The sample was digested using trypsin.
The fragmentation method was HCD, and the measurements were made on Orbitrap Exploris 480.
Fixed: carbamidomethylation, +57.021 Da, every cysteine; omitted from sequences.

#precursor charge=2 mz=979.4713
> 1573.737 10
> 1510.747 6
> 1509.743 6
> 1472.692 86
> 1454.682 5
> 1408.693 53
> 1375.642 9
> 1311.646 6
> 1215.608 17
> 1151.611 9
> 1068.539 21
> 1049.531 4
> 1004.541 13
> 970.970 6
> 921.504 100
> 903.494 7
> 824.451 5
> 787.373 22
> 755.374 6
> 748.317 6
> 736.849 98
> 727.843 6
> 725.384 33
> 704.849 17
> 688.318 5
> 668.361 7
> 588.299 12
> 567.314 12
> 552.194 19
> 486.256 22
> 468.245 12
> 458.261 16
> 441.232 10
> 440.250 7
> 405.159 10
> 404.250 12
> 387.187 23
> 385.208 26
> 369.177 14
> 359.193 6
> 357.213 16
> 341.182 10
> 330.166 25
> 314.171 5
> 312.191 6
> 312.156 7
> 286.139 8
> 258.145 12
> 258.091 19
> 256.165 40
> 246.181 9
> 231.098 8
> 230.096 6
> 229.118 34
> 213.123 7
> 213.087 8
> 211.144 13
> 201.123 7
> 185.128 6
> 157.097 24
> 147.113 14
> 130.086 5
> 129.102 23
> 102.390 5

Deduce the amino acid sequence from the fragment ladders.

Neutral precursor mass: 1956.928 Da, from m/z 979.4713 at charge 2+.

Here is the y series, read from the C-terminus and starting from water plus a proton (19.018):
y1 147.113: +128.095 = K
y2 246.181: +99.068 = V
y4 404.250: +158.069 = a mass that would fit A + S, or G + T
y5 567.314: +163.064 = Y
y6 668.361: +101.047 = T
y7 725.384: +57.023 = G
y8 824.451: +99.067 = V
y9 921.504: +97.053 = P
y10 1068.539: +147.035 = M(+15.99)
y11 1215.608: +147.069 = F
y12 1375.642: +160.034 = C(+57.02)
y13 1472.692: +97.050 = P
y14 1573.737: +101.045 = T
Gap from the last y ion to MH+: 384.20 = a gap of unknown composition

With a proton (1.007) as the starting point, the b ladder from the N-terminus reads:
b 157.097: +156.090 = a mass that would fit R, or G + V
b 256.165: +99.068 = V
b 385.208: +129.043 = E
b 486.256: +101.048 = T

Combined: <156.090>VETPCFM[+15.9949]PVGTY<158.069>VK. These steps give only the mass of each gap.

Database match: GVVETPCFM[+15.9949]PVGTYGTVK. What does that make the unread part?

The gap of 156.090 is GV, calculated 156.090.
The gap of 158.069 is GT, calculated 158.069.
Calculated mass 1956.933 Da; observed 1956.928 Da.

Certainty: 0.99
Fragment ions:
| m/z | ion |
|---|---|
| 129.102 | a2 |
| 130.086 | y1-NH3 |
| 147.113 | y1 |
| 157.097 | b2 |
| 201.123 | int TV |
| 213.087 | int ET-H2O |
| 229.118 | int VE |
| 230.096 | int PC-CO |
| 231.098 | int ET |
| 246.181 | y2 |
| 256.165 | b3 |
| 258.091 | int PC |
| 258.145 | int VGT |
| 312.156 | int VET-H2O |
| 330.166 | int VET |
| 357.213 | a4 |
| 385.208 | b4 |
| 404.250 | y4 |
| 405.159 | int PCF |
| 458.261 | a5 |
| 468.245 | b5-H2O |
| 486.256 | b5 |
| 552.194 | int PCFM[+15.9949] |
| 567.314 | y5 |
| 668.361 | y6 |
| 688.318 | y12²⁺ |
| 704.849 | y13-CH4SO²⁺ |
| 725.384 | y7 |
| 727.843 | y13-H2O²⁺ |
| 736.849 | y13²⁺ |
| 748.317 | int PCFM[+15.9949]PV |
| 755.374 | y14-CH4SO²⁺ |
| 787.373 | y14²⁺ |
| 824.451 | y8 |
| 903.494 | y9-H2O |
| 921.504 | y9 |
| 1004.541 | y10-CH4SO |
| 1068.539 | y10 |
| 1151.611 | y11-CH4SO |
| 1215.608 | y11 |
| 1311.646 | y12-CH4SO |
| 1375.642 | y12 |
| 1408.693 | y13-CH4SO |
| 1454.682 | y13-H2O |
| 1472.692 | y13 |
| 1509.743 | y14-CH4SO |
| 1510.747 | y14-CH4SO M+1 |
| 1573.737 | y14 |